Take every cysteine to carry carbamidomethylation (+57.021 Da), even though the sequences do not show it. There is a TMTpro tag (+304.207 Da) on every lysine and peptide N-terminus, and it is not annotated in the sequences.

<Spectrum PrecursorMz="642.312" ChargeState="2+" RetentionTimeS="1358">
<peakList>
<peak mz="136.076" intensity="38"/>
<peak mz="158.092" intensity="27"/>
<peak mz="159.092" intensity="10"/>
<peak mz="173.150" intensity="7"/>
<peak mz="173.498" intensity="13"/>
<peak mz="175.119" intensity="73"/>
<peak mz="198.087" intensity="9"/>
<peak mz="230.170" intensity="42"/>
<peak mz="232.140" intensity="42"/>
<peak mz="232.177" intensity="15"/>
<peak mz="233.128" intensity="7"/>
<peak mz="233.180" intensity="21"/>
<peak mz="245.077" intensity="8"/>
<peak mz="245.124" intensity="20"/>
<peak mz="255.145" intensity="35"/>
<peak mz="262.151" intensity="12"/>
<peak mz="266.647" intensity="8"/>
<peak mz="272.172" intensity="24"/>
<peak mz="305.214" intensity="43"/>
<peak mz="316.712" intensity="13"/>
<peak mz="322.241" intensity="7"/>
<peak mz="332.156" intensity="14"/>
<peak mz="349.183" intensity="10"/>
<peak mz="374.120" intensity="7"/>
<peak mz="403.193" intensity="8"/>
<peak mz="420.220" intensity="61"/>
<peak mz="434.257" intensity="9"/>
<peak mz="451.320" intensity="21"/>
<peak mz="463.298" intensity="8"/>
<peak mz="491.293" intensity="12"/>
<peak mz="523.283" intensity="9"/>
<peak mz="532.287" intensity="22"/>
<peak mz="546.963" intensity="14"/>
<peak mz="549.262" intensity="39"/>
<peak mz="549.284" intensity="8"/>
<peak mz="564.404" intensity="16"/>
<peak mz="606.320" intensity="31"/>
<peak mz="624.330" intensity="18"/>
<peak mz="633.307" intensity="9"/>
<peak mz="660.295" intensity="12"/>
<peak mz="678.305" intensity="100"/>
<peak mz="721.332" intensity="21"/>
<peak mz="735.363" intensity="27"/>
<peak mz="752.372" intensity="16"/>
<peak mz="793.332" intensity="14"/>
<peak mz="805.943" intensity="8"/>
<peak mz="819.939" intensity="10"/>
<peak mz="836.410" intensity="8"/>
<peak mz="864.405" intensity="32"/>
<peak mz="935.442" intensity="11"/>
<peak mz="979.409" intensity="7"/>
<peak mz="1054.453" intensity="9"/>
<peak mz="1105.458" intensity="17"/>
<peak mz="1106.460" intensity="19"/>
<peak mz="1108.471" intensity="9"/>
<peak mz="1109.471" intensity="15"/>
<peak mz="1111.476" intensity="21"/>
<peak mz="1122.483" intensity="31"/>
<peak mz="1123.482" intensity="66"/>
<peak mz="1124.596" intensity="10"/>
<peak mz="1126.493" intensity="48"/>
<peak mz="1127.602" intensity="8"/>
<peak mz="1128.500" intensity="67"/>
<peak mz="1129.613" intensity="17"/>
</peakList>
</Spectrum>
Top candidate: WDEEASSR
Match probability: 0.99
PTMs: only the fixed ones | Source protein: 1-phosphatidylinositol 4,5-bisphosphate phosphodiesterase beta-3 (Plcb3, Q99JE6) | Protein's organism: Rattus norvegicus | Measured neutral mass: 1282.609 Da | Residues whose order the peaks leave open: none
Identified fragments:
175.119 y(1)
262.151 y(2)
349.183 y(3)
420.220 y(4)
549.262 y(5)
678.305 y(6)
793.332 y(7)
491.293 b(1)
606.320 b(2)
735.363 b(3)
864.405 b(4)
935.442 b(5)
158.092 y(1)-NH3
245.124 y(2)-NH3
332.156 y(3)-NH3
403.193 y(4)-NH3
660.295 y(6)-H2O
463.298 a(1)
836.410 a(4)
633.307 precursor-H2O^2
374.120 internal-DEE
159.092 W immonium
305.214 tag ion

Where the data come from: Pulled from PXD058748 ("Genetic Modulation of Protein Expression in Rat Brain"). The sample comes from Rattus norvegicus. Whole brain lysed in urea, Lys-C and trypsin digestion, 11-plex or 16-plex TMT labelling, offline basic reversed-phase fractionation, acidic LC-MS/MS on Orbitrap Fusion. Sample conditions: material: whole brain. Proteins were cut into peptides with trypsin. Setup: Orbitrap Fusion, HCD.